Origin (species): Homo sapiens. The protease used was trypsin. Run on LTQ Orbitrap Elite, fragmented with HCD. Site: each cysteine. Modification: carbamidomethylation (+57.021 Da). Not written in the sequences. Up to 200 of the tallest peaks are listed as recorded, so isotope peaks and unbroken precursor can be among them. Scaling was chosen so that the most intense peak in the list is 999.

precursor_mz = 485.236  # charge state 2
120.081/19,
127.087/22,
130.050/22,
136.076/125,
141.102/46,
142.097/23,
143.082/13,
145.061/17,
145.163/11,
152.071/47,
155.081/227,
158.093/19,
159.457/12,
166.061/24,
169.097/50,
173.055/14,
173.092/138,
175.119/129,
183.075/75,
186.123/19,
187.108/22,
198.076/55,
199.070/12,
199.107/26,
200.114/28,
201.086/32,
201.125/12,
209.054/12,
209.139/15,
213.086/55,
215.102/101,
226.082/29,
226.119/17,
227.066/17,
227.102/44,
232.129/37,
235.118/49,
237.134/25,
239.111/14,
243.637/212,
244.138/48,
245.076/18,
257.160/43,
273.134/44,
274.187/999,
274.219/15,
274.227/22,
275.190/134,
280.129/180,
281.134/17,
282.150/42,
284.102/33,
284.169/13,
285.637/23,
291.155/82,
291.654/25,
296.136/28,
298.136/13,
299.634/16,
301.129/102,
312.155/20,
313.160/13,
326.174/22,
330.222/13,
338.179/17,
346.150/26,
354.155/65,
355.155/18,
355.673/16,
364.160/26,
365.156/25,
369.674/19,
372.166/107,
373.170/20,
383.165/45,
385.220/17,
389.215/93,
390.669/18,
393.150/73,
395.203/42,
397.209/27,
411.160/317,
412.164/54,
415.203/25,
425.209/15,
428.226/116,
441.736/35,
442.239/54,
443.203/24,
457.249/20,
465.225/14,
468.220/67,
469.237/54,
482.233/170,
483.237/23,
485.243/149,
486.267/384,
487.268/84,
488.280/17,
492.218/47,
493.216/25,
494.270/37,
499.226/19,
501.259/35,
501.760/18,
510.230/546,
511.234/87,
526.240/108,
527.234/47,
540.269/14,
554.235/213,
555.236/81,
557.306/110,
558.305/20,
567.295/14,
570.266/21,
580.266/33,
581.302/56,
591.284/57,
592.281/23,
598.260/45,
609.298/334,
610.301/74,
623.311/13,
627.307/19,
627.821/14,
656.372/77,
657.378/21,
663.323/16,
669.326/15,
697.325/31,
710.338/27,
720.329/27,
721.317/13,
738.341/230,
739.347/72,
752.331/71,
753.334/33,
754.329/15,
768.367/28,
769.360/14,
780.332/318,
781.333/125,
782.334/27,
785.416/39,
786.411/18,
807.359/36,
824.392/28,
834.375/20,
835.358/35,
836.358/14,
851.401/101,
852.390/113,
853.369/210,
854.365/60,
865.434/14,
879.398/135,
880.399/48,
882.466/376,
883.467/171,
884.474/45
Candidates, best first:
#1 DGTHVVENV | 98%
Modified residues: none | Formula: C40H64N12O16 | Calculated monoisotopic mass: 968.4563 Da | Intensity explained: 25% | Cleavages seen: 6 of 8 | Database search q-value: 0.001 | Protein's organism: Homo sapiens | Measured neutral mass: 968.457 Da | Cleavage: one end was not made by the enzyme
Labelled peaks:
y2+ 232.129
b2+ 173.055
b4+ 411.160
b5+ 510.230
b6+ 609.298
b7+ 738.341
b7++ 369.674
b8+ 852.390
y2-NH3+ 215.102
b4-H2O+ 393.150
b5-H2O+ 492.218
b6-H2O+ 591.284
b7-H2O+ 720.329
b8-H2O+ 834.375
b8-NH3+ 835.358
a2+ 145.061
a4+ 383.165
a5+ 482.233
a6+ 581.302
a8+ 824.392
internal GTH 296.136
internal THV 338.179
internal GTHV 395.203
b4+ M+1 412.164
a5+ M+1 483.237
b5+ M+1 511.234
b6+ M+1 610.301
b7+ M+1 739.347
b8-NH3+ M+1 836.358